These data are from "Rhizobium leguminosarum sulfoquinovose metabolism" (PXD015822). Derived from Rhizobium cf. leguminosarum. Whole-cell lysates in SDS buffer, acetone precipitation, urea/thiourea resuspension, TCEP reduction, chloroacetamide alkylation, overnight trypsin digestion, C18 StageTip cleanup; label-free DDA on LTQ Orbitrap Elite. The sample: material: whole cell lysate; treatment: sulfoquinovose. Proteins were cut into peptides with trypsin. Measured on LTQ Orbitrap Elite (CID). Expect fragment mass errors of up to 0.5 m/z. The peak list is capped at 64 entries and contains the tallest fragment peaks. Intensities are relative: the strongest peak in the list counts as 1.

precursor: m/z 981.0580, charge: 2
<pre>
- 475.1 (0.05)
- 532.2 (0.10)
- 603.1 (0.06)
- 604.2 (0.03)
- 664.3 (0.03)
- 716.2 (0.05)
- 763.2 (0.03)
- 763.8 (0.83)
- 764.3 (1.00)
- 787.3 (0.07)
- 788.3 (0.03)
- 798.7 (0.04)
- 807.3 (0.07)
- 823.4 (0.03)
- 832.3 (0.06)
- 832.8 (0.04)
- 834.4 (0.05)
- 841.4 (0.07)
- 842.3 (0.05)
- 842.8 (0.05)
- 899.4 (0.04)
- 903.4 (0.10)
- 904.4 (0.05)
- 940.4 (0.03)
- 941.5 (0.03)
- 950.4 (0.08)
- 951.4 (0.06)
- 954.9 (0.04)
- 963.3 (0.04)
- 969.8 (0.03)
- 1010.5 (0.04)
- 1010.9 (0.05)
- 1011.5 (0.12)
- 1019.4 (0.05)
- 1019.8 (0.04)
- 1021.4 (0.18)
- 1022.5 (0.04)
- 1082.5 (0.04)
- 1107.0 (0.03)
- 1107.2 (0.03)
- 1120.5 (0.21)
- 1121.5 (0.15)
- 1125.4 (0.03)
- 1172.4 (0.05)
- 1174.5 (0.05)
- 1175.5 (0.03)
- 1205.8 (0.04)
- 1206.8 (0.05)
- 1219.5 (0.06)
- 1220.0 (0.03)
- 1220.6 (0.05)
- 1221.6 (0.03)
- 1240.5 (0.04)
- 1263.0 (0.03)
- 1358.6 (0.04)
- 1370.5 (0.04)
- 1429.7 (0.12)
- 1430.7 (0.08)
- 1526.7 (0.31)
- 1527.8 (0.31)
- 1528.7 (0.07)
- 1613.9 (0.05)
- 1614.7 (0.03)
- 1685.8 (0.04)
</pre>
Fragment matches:
  475.1 y4
  603.1 y6 +AG
  716.2 y7 +L
  787.3 y8 +A
  950.4 y9 +Y
  1021.4 y10 +A
  1120.5 y11 +V
  1219.5 y12 +V
  1526.7 y15 +PPL
  764.3 y15²⁺
  1613.9 y16 +S
  807.3 y16²⁺
  842.8 y17²⁺ +A
  899.4 y18²⁺ +L
  841.4 b8
  940.4 b9 +V
  1011.5 b10 +A
  1174.5 b11 +Y
  1358.6 b13 +AL
  823.4 b8-H2O
  532.2 b5 or y5
  1429.7 y14 or b14
  788.3 y8 isotope
  951.4 y9 isotope
  1022.5 y10 isotope
  1121.5 y11 isotope
  1175.5 b11 isotope
  1527.8 y15 isotope
Rank 1: YLASPPLVVAYALAGTVQK (99%)
Modified residues: none
Chemical formula: C93H149N21O25
Monoisotopic mass: 1960.1033 Da
Matched intensity: 59%
Backbone bonds with an ion: 12 of 18
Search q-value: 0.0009
Observed mass: 1960.101 Da
Termini: one end was not made by the enzyme
Order not fixed by the main ion series: P5-L7, A14-G15, T16-K19